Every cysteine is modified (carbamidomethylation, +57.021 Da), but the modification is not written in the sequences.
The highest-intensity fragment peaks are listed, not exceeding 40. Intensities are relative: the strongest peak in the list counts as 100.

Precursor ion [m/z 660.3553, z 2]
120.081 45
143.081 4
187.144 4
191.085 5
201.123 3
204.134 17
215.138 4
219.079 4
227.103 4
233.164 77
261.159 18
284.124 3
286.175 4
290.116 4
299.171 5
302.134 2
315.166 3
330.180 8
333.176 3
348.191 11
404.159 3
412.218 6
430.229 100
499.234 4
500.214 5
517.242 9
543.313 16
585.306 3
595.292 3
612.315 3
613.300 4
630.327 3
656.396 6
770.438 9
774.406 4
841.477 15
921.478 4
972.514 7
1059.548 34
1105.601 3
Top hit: FISMANLLPEGK - very strong
Theoretical neutral mass: 1318.6955 Da; Precursor error: +0.4 ppm; Intensity explained: 86%; Source protein: Iron-sulfur cluster carrier protein (NAMH_0347, B9L812)
Interpreted peaks: F immonium 120.081, int SM-CO 191.085, int IS 201.123, y2 204.134, int SM 219.079, int PE 227.103, a2 233.164, b2 261.159, int PEG 284.124, int SMA 290.116, int ANL 299.171, y3-H2O 315.166, b3-H2O 330.180, y3 333.176, b3 348.191, int SMAN 404.159, y4-H2O 412.218, y4 430.229, y5 543.313, y6 656.396, y7 770.438, y8 841.477, y9 972.514, y10 1059.548

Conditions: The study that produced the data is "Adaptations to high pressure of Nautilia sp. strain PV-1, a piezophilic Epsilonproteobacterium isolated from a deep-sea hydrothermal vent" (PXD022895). Species sampled: Nautilia sp. PV-1. Proteins were subjected to digestion with trypsin. Tandem mass spectra were obtained on Q Exactive HF.